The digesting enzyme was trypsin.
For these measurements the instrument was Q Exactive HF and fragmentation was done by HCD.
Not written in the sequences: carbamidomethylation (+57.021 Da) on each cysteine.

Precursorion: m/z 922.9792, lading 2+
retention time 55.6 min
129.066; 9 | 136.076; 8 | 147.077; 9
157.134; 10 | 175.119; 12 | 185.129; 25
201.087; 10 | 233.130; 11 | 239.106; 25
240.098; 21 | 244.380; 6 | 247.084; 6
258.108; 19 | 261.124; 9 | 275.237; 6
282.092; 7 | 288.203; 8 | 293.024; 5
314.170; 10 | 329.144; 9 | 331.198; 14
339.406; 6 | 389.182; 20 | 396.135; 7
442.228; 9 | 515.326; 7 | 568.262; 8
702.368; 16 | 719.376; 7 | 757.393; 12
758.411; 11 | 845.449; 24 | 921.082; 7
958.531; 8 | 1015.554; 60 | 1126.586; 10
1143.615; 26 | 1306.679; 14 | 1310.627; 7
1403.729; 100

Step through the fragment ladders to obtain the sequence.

The neutral mass is 1843.944 Da for the 2+ precursor at m/z 922.9792.

The y-ion series, read from the C-terminus, with a start of 19.018 (water plus a proton):
y1 175.119: +156.101 = R
y2 288.203: +113.084 = L/I
y4 515.326: +227.123 = a gap that may be A + R, or L/I + N, or Q + V (this step gives no order)
y6 758.411: +243.085 = a gap that may be D + Q, or E + N, or G + W (this step gives no order)
y7 845.449: +87.038 = S
y8 958.531: +113.082 = L/I
y9 1015.554: +57.023 = G
y10 1143.615: +128.061 = Q
y11 1306.679: +163.064 = Y
y12 1403.729: +97.050 = P
Gap between the last y ion and the whole peptide (MH+): 441.22 = an open gap

b ladder as read from the N-terminus, with a proton (1.007) as the base:
b2 185.129: +184.122 = a gap that may be A + L/I (this step gives no order)
b3 314.170: +129.041 = E
b4 442.228: +128.058 = Q

Result: <gap 184.122>EQPYQGLS<gap 243.085><gap 227.123>LR, incomplete where a mass is shown. Mass does not tell L from I, so L stands for either.

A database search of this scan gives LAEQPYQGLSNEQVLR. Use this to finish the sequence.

LA weighs 184.121, for the gap of 184.122.
NE weighs 243.086, for the gap of 243.085.
QV weighs 227.127, for the gap of 227.123.
Whole peptide: calculated 1843.943 Da, measured 1843.944.

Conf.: very high
Fragment annotation: y12 (1403.729) | y9 (1015.554) | y10 (1143.615) | b2 (185.129) | y7 (845.449) | internal-EQ-H2O (240.098) | internal-QPY (389.182) | internal-EQ (258.108) | y12++ (702.368) | y11 (1306.679) | y13-H2O++ (757.393) | y1 (175.119) | y6 (758.411) | internal-PY-CO (233.130) | b3 (314.170) | y10-NH3 (1126.586) | internal-AE (201.087) | a2 (157.134) | internal-AEQ (329.144) | internal-PY (261.124) | b4 (442.228) | y8 (958.531) | y2 (288.203) | Imm-Y (136.076) | y4 (515.326)